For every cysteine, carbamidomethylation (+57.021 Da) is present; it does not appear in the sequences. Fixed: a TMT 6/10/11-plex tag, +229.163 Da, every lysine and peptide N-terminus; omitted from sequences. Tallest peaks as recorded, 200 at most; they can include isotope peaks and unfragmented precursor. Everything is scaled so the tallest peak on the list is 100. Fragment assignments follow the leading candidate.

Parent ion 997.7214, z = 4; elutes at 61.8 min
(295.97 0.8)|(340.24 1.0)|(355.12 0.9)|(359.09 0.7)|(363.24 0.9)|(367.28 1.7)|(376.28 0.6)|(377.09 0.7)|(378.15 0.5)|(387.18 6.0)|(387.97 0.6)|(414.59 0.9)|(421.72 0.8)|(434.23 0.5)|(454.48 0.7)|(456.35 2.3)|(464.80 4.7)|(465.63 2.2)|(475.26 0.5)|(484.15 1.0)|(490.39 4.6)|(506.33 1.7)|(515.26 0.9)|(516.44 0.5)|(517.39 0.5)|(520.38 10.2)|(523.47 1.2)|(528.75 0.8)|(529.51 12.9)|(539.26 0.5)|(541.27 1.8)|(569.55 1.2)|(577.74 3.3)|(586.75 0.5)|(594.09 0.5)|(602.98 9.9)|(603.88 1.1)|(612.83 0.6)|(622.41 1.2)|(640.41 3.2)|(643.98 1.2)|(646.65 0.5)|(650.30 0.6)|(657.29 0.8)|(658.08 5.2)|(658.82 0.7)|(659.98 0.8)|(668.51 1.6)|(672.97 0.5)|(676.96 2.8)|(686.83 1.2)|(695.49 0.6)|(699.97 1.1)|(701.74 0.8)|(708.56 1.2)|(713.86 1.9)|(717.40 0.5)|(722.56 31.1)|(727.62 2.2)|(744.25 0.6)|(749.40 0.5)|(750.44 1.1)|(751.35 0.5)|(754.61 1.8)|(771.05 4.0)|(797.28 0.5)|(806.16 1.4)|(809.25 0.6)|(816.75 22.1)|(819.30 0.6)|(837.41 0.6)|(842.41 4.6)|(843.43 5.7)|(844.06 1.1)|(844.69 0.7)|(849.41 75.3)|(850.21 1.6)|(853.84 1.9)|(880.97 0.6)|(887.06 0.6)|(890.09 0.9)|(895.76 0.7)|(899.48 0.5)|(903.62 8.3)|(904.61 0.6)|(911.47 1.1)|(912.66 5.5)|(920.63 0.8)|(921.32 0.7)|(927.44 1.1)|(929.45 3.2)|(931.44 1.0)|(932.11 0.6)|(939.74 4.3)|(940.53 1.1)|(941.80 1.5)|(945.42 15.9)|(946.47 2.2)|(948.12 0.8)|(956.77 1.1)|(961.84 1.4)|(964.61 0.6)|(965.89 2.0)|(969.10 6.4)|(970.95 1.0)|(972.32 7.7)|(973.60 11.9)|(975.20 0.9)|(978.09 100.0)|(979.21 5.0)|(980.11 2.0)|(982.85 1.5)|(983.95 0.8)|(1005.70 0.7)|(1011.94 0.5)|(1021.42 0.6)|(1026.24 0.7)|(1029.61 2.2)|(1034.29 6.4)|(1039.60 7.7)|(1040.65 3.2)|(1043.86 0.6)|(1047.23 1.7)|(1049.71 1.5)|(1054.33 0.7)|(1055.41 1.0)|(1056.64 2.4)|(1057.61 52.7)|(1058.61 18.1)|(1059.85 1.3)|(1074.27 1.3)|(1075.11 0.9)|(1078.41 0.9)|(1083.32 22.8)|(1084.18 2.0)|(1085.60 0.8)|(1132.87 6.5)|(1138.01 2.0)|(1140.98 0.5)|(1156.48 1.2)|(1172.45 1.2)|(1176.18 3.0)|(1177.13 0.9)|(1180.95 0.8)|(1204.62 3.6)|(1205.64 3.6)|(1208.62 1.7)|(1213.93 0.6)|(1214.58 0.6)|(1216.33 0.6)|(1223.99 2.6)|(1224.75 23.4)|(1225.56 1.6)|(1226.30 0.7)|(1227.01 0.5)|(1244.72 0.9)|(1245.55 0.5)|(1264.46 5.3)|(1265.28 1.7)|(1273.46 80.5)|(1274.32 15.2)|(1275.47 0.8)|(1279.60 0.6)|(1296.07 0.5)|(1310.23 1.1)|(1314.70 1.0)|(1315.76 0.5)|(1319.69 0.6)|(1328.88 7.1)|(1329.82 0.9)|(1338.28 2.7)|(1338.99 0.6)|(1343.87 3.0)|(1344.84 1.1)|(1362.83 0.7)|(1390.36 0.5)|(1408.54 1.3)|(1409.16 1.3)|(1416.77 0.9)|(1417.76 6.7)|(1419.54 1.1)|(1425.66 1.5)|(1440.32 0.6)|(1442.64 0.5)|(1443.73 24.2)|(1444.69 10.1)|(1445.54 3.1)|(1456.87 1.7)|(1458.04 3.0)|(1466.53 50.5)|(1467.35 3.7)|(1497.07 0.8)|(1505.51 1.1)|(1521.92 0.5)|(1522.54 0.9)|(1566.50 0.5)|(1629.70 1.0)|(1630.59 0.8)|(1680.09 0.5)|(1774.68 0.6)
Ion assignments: y6++ = 490.39 | y8 +PQ = 1204.62 | y8++ = 602.98 | y17++ = 1083.32 | y18++ +V = 1132.87 | y20++ +PS = 1224.75 | y21+++ +P = 849.41 | y24++ +PCE = 1466.53 | y24+++ = 978.09 | b4 = 640.41 | b6 +SD = 842.41 | b7 +S = 929.45 | b8 +Q = 1057.61 | b8++ = 529.51 | b9++ +P = 577.74 | b10++ +C = 658.08 | b11 +E = 1443.73 | b12++ +P = 771.05 | y17-H3PO4++ = 1034.29 | b8-H2O = 1039.60 | b8-H2O++ = 520.38 | b15-H2O++ = 903.62 | b24-H3PO4++ = 1343.87 | a8 = 1029.61 | b11++ or y17+++ = 722.56 | y20+++ or y21-H3PO4+++ = 816.75 | y24-H3PO4+++ or y23+++ = 945.42 | y21++ or b22++ = 1273.46 | prec-H3PO4++++ = 973.60 | b8-H2O iso1 = 1040.65 | b8 iso1 = 1058.61 | b11 iso1 = 1444.69
Putative peptide: HSSVSDSQPCEPPSVGTEYSQGAS[Phospho]PQPQHQLK [moderate]; or HSSVSDSQPCEPPSVGTEYS[Phospho]QGASPQPQHQLK [very weak]
The peaks do not settle the modification site.
Protein match: Homeobox protein cut-like 1 (CUX1, P39880)
Taxon: Homo sapiens
Neutral mass: 3986.856 Da

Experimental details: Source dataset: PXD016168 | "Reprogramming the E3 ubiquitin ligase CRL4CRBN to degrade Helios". The sample was prepared from Homo sapiens. Sample conditions: run type: fraction series; strain: Jurkat; material: cells; health: T-cell acute lymphoblastic leukemia cell line; time: 4 hours; tmt channels: vehicle (DMSO) x3, ALV1 1 µM, ALV2 1 µM; fraction: 20. Digestion protease: trypsin. Which instrument and fragmentation? Orbitrap Fusion Lumos and CID. Expect fragment mass errors of up to 0.5 m/z.